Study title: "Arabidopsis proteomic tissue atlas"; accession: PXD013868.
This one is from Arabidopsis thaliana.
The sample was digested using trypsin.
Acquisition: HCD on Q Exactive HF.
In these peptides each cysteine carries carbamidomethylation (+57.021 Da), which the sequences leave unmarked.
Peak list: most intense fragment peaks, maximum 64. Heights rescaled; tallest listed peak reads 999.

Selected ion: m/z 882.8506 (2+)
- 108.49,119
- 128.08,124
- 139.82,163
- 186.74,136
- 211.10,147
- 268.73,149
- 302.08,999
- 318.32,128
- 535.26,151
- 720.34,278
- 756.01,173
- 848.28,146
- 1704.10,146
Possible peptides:
* QNM(+15.99)DDDFYGQLCSR (tentative, 60%)
Fragment annotation: y4 = 535.26; y6 = 720.34